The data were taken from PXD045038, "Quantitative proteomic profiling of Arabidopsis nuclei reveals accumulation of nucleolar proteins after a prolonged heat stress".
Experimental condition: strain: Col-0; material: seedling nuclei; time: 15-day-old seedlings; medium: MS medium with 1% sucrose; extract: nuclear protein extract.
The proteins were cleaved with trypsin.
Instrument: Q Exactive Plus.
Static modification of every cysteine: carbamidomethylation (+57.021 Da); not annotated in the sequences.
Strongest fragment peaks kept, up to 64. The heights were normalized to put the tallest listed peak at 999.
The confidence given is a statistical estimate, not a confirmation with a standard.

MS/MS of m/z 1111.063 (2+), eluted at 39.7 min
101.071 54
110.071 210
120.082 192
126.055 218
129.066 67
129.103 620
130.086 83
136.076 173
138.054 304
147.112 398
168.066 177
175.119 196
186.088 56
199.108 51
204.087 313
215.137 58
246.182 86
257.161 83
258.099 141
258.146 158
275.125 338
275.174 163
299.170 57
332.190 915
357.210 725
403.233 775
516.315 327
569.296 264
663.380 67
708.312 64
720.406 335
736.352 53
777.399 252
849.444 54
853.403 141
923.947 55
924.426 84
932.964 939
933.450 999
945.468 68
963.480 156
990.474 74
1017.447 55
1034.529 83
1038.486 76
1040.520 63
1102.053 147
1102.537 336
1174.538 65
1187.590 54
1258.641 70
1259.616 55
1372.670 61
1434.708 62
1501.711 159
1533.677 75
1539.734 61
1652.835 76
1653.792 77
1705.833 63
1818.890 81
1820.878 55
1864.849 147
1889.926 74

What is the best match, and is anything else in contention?
KIDPDRWEFANEGFLAGQK
Estimated confidence: 0.99

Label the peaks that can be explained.
101.071: imm Q, 120.082: imm F, 129.066: internal AG, 129.103: y1-H2O, 130.086: y1-NH3, 147.112: y1, 186.088: internal AN, 257.161: y2-H2O, 258.146: y2-NH3, 275.174: y2, 332.190: y3, 357.210: b3, 403.233: y4, 516.315: y5, 569.296: b5, 663.380: y6, 720.406: y7, 849.444: y8, 853.403: b14++, 923.947: y16-H2O++, 924.426: y16-NH3++, 932.964: y16++, 945.468: b16++, 963.480: y9, 990.474: y17++, 1034.529: y10, 1038.486: y18-NH3++, 1040.520: b8, 1102.053: precursor-H2O++, 1102.537: precursor-NH3++, 1187.590: b9, 1258.641: b10, 1372.670: b11, 1501.711: b12, 1652.835: y14, 1818.890: b15, 1889.926: b16

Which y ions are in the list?
y1, y2, y3, y4, y5, y6, y7, y8, y9, y10, y14, y16 and y17.